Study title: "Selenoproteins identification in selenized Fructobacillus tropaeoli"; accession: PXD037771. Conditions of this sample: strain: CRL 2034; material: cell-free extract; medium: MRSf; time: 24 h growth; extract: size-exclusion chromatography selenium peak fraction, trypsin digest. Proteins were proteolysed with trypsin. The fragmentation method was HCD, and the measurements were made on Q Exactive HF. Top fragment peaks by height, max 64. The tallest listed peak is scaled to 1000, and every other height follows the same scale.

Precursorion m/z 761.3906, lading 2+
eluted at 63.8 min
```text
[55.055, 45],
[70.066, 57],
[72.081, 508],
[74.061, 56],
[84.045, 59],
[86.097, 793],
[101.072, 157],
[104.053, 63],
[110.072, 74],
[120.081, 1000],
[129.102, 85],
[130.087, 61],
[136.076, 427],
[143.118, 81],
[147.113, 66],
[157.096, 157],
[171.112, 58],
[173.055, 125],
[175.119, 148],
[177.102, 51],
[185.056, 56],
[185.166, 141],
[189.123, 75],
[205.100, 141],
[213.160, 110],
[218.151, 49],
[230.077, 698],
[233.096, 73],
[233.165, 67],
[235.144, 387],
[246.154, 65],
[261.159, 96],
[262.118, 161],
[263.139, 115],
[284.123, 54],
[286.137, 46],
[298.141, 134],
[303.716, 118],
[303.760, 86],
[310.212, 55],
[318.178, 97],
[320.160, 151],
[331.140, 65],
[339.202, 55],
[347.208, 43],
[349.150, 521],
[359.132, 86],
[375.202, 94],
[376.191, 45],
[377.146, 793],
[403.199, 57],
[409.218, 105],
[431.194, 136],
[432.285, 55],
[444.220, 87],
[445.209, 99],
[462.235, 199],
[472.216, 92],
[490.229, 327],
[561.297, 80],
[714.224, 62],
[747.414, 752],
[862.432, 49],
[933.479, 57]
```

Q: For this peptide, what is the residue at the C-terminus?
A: It is arginine (R).

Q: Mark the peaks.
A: {"175.12": "y1 +R", "246.15": "y2 +A", "409.22": "y3 +Y", "747.41": "y6 +PLQ", "862.43": "y7 +D", "933.48": "y8 +A", "173.06": "b2 +DG", "230.08": "b3 +G", "377.15": "b4 +F", "490.23": "b5 +L", "359.13": "b4-H2O", "472.22": "b5-H2O", "349.15": "a4", "462.24": "a5", "143.12": "internal VA-CO", "171.11": "internal VA", "185.17": "internal LV-CO", "213.16": "internal LV", "233.17": "internal FL-CO", "261.16": "internal FL", "262.12": "internal GGF", "284.12": "internal ADP", "286.14": "internal VAD", "339.20": "internal PLQ", "375.20": "internal GGFL", "70.07": "imm. P", "72.08": "imm. V", "84.05": "imm. Q-NH3", "86.10": "imm. L/I", "101.07": "imm. Q", "120.08": "imm. F", "136.08": "imm. Y"}

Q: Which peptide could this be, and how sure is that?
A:
1. DGGFLVADPLQYAR	0.99

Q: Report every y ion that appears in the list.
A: y1, y2, y3, y6, y7 and y8.

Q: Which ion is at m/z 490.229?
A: The peak at m/z 490.229 comes from b5, that is, the first 5 residues (DGGFL), charge 1+.